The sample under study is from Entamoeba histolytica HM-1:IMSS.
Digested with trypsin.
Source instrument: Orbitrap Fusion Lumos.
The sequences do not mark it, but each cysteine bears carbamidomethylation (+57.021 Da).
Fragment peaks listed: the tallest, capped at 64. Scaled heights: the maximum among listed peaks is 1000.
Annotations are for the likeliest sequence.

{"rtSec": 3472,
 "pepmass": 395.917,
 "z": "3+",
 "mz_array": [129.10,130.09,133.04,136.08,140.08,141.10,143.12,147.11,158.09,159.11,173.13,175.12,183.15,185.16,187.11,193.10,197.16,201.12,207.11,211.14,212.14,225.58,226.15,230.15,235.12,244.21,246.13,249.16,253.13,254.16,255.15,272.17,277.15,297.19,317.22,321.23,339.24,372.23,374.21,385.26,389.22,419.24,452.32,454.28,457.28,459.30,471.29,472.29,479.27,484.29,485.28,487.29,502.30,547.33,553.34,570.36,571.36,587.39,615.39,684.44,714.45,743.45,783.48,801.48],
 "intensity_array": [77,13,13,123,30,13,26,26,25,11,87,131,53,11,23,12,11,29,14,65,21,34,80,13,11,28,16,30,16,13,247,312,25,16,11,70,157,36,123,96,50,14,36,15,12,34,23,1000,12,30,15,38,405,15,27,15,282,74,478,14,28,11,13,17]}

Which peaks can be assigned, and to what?
mz,ion
175.12,y1 +R
272.17,y2 +P
385.26,y3 +L
472.29,y4 +S
571.36,y5 +V
684.44,y6 +I
226.15,b2 +KP
339.24,b3 +I
502.30,b4 +Y
615.39,b5 +I
714.45,b6 +V
801.48,b7 +S
158.09,y1-NH3
254.16,y2-H2O
255.15,y2-NH3
454.28,y4-H2O
553.34,y5-H2O
321.23,b3-H2O
484.29,b4-H2O
485.28,b4-NH3
783.48,b7-H2O
587.39,a5
159.11,internal-VS-CO
173.13,internal-SL-CO
183.15,internal-PI-CO
187.11,internal-VS
201.12,internal-SL
211.14,internal-PI
249.16,internal-IY-CO
277.15,internal-IY
374.21,internal-PIY
487.29,internal-PIYI
136.08,immonium Y

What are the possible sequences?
{"KPIYIVSLPR": 0.99}

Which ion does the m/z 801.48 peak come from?
The ion observed at m/z 801.48 is b7. It represents the first 7 residues (KPIYIVS), charge 1+.